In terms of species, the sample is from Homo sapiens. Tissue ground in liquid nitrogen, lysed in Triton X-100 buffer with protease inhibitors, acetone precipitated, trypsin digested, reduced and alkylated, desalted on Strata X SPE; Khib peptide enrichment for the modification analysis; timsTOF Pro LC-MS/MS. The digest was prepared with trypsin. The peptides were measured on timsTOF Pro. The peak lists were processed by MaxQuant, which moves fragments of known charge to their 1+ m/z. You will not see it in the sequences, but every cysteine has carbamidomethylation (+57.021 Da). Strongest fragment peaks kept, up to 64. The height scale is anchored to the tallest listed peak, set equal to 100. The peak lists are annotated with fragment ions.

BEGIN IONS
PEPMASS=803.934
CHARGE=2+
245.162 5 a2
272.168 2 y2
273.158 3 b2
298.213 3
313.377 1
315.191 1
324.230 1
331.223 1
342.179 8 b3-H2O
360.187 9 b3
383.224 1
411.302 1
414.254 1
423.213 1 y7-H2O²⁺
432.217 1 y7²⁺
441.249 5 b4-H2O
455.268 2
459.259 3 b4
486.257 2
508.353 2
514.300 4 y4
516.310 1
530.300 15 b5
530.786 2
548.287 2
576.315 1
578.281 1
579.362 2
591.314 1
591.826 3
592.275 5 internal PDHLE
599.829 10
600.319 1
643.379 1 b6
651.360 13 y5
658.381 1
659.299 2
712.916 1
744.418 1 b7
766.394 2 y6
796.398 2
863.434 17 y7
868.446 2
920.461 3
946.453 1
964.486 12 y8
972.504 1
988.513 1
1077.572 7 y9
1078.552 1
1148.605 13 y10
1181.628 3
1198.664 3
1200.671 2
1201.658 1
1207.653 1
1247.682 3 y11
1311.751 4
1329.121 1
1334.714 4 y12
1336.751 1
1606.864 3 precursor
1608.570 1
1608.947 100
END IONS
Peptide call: [Delta:H(2)C(2)]-VFSVAITPDHLEPR
Est. probability: 0.85
Could also be: something else 0.15
Mods: an acetaldehyde adduct on the N-terminus; Calculated monoisotopic mass: 1605.8515 Da; Neutral mass: 1605.853 Da